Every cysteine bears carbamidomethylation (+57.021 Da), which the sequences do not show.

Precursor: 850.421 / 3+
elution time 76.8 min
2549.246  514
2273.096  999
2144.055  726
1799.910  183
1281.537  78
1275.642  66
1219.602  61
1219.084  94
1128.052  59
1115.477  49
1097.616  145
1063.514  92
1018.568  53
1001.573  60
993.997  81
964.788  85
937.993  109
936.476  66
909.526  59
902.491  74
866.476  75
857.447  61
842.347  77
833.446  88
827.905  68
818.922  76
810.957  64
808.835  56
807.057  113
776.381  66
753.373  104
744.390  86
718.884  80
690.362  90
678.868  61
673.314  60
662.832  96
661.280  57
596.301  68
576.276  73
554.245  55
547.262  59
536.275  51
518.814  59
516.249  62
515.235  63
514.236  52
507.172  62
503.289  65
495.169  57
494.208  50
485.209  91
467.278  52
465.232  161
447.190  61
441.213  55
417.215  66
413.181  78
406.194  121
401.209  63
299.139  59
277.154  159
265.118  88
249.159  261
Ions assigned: 518.814 = y8²⁺; 718.884 = y12²⁺; 1799.910 = y15; 2144.055 = y19; 2273.096 = y20; 277.154 = b2; 406.194 = b3; 536.275 = y4-NH3; 1063.514 = y19-H2O²⁺; 1128.052 = y20-H2O²⁺; 661.280 = b6-H2O; 249.159 = a2; 2549.246 = precursor
Interpretation: LYESADASFEGDLDKLLESYRK, probability 0.60

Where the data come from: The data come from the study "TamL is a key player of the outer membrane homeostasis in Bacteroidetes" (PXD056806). Source organism: Flavobacterium johnsoniae. Recorded for this sample: medium: CYE medium. The proteins underwent trypsin digestion. Instrument | timsTOF Pro.